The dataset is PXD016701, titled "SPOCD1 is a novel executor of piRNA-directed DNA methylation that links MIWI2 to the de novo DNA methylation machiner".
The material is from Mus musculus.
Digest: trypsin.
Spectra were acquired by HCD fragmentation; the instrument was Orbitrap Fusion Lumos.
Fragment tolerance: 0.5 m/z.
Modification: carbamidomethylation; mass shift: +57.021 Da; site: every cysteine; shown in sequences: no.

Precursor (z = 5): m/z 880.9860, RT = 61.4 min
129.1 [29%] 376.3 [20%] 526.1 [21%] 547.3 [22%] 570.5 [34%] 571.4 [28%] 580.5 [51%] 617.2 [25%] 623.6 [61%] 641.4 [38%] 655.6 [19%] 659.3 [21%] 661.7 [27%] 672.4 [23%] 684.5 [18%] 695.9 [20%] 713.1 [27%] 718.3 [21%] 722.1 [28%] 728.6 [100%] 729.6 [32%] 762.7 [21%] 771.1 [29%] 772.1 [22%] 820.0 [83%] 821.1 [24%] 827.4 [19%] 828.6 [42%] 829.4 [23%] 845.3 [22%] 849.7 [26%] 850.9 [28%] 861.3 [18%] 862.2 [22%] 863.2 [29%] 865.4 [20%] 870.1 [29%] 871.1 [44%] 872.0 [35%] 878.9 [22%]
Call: QEKPVNGEDKGDSGVDTQNSEGNADEEDPLGPNCYYDKTK via the M+1 peak [0.85]
Modifications: only the fixed ones
Monoisotopic mass: 4398.8942 Da
Explained intensity: 33%
Bonds covered: 7 of 39
Protein's organism: Mus musculus
Annotation:
m/z 129.1: y1-H2O+
m/z 376.3: y3+
m/z 623.6: y10++
m/z 728.6: y12++
m/z 771.1: b15++
m/z 820.0: b24+++
m/z 828.6: b16++
m/z 865.4: b8-NH3+
m/z 878.9: b17++